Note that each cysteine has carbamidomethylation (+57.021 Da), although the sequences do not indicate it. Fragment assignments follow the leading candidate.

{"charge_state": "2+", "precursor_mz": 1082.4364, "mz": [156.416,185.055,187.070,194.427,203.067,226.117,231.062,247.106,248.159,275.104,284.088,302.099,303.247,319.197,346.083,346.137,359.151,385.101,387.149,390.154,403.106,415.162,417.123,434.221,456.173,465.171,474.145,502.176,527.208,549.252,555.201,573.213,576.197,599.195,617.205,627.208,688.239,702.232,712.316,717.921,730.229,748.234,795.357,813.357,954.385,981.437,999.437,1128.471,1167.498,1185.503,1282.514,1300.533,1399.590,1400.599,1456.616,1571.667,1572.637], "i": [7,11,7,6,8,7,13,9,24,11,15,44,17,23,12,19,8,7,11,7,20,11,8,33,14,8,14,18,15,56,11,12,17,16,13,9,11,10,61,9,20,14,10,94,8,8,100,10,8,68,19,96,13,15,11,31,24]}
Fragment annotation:
y2: 248.159
y3: 319.197
y4: 434.221
y5: 549.252
y6: 712.316
y7: 813.357
y8: 999.437
y9: 1128.471
y10: 1185.503
y11: 1300.533
y12: 1399.590
y13: 1456.616
y14: 1571.667
y7-H2O: 795.357
y8-H2O: 981.437
y10-H2O: 1167.498
y11-H2O: 1282.514
b2-H2O: 275.104
b3-H2O: 346.137
b5-NH3: 576.197
b7-NH3: 748.234
internal GE: 187.070
internal DN(+0.98)-CO: 203.067
internal DN(+0.98): 231.062
internal DGE-H2O: 284.088
internal DGE: 302.099
internal DN(+0.98)GV: 387.149
y12 13C: 1400.599
First choice: Q(+0.98)YANDN(+0.98)GVDGEWTYDDATK
Match probability: 50%
Competing matches: QYAN(+0.98)DN(+0.98)GVDGEWTYDDATK (prob. 25%); Q(+0.98)YAN(+0.98)DNGVDGEWTYDDATK (prob. 20%)
Neutral mass: 2162.858 Da

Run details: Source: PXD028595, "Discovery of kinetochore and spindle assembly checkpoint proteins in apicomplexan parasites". The material is from Plasmodium berghei anka. Experimental condition: strain: ANKA; extract: immunoprecipitation (on-bead digest). Instrument | Q Exactive HF.